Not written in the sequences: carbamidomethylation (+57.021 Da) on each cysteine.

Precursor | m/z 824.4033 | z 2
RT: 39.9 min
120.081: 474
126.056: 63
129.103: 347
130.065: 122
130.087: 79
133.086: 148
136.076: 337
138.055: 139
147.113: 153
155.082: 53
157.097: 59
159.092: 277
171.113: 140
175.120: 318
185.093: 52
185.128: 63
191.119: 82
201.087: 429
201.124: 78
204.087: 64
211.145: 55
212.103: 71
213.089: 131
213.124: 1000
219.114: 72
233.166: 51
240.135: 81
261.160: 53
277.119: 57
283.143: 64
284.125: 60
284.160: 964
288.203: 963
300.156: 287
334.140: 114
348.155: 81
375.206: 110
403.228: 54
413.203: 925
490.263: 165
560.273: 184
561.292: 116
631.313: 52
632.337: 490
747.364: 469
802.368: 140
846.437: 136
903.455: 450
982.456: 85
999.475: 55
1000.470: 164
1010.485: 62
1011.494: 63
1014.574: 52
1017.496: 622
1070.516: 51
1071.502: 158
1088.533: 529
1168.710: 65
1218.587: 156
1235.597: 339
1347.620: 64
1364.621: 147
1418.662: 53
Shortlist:
1) (+42.01)-AVAEFANGVDAASDLR - 99%
Formula: C70H110N20O26 | Monoisotopic mass: 1646.7900 Da | Precursor error: +1.2 ppm | Matched intensity: 78% | Organism: Trichuris suis | Observed mass: 1646.792 Da | Order not shown by the fragments: A1-V2
Fragment annotation:
* 213.124 = b_2
* 284.160 = b_3
* 288.203 = y_2
* 413.203 = b_4
* 1017.496 = y_10
* 1088.533 = y_11
* 632.337 = y_6
* 120.081 = immonium F
* 747.364 = y_7
* 903.455 = y_9
* 201.087 = int AE
* 129.103 = int GV-CO
* 1235.597 = y_12
* 175.120 = y_1
* 300.156 = int VAE
* 560.273 = b_5
* 490.263 = y_4
* 1000.470 = y_10-NH3
* 1071.502 = y_11-NH3
* 1218.587 = y_12-NH3
* 171.113 = int VA
* 802.368 = b_8
* 846.437 = y_8
* 191.119 = int FA-CO
* 348.155 = int AEF
* 219.114 = int FA
* 1347.620 = y_13-NH3
* 185.128 = a_2
* 157.097 = int GV
* 277.119 = int EF
* 403.228 = y_3
* 1418.662 = y_14-NH3
* 631.313 = b_6
* 1070.516 = y_11-H2O

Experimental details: The sample was obtained from Trichuris suis. SDS-PAGE band excised, reduced, alkylated, in-gel trypsin digestion; nano-LC on Acclaim PepMap C18 (25 cm) with acetonitrile/formic acid gradient; Q Exactive HF Orbitrap, positive mode, top-10 HCD data-dependent acquisition. Protease: trypsin.